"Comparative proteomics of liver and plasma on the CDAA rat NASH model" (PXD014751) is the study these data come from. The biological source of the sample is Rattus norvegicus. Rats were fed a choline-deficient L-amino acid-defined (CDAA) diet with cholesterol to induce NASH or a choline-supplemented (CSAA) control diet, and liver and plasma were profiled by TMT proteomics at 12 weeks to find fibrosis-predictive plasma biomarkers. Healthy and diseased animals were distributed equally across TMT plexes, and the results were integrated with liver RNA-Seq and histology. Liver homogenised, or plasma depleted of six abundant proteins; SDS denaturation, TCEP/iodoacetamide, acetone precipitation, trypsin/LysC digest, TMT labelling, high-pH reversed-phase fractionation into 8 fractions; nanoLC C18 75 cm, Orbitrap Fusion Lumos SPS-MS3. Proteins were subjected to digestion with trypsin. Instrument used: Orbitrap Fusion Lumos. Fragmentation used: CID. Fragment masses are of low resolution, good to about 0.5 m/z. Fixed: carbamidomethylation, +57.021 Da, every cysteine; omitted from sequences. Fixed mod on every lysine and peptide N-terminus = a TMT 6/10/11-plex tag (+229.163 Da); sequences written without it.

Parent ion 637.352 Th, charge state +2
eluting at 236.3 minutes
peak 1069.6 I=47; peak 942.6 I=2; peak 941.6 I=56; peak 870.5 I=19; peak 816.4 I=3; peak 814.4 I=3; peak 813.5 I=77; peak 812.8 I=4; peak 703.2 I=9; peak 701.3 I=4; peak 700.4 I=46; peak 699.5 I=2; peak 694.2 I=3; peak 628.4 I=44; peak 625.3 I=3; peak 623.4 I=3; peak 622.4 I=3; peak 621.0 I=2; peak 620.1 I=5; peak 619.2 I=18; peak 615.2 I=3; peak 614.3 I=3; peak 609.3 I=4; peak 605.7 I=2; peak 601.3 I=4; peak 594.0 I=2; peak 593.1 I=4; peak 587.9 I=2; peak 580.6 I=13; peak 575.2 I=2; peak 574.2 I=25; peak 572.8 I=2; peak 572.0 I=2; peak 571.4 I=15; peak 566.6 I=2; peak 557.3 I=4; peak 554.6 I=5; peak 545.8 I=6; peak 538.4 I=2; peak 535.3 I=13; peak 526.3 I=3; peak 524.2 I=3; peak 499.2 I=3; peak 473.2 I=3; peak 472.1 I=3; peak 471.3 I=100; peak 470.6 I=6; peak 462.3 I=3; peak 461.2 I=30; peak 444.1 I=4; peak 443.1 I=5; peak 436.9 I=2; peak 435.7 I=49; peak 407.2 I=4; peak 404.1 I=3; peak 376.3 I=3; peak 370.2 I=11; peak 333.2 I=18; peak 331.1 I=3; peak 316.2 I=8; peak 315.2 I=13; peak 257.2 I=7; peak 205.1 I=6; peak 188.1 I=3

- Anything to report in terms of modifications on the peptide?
  No reportable modification.

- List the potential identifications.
  DILEIGAQW, very strong

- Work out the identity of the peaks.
  205.1 y1 | 333.2 y2 | 404.1 y3 | 461.2 y4 | 574.2 y5 | 703.2 y6 | 816.4 y7 | 571.4 b3 | 700.4 b4 | 813.5 b5 | 870.5 b6 | 941.6 b7 | 1069.6 b8 | 188.1 y1-NH3 | 315.2 y2-H2O | 557.3 y5-NH3 | 628.4 precursor-H2O^2 | 462.3 y4 13C | 575.2 y5 13C | 701.3 b4 13C | 814.4 b5 13C | 942.6 b7 13C